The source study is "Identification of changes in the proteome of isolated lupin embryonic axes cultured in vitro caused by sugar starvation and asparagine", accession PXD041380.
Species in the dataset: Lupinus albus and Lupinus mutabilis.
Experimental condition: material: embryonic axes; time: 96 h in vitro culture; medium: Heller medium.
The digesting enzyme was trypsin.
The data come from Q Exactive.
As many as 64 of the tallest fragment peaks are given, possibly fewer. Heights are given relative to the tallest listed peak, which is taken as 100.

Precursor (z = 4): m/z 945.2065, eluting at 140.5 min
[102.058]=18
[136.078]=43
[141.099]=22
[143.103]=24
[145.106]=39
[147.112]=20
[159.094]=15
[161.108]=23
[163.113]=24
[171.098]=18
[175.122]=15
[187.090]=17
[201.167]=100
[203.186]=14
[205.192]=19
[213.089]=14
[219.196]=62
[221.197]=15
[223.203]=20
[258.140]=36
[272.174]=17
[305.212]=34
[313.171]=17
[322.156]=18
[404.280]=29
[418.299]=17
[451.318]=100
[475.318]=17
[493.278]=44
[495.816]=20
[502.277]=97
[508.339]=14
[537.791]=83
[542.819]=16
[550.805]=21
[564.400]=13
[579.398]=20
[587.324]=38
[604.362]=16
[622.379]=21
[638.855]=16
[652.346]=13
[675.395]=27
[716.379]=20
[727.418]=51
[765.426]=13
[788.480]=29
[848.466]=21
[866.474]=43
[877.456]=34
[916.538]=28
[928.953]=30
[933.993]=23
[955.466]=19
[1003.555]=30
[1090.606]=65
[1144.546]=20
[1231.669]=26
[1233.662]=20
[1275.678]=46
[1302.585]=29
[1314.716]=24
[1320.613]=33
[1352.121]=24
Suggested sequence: (itraq8)-VVC(mmts)LTHAVAADELK(itraq8)DDEDYEEILDDM(ox)R
Conf.: 90%
Modified residues: an iTRAQ 8-plex tag on the N-terminus, methylthio (MMTS) blocking on C3, an iTRAQ 8-plex tag on K14 and oxidation on M26 | Elemental formula: C146[13C]14H257N39[15N]2O57S3 | Error: -2.0 ppm | Matched intensity: 25% | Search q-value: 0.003 | Measured neutral mass: 3776.797 Da
What each peak is:
imm. Y: 136.078
y1: 175.122
tag ion: 305.212
y2: 322.156
b1: 404.280
b6(2+): 502.277
b7(2+): 537.791
b8(2+): 587.324
b3: 652.346
b4: 765.426
b5-H2O: 848.466
b5: 866.474
b6: 1003.555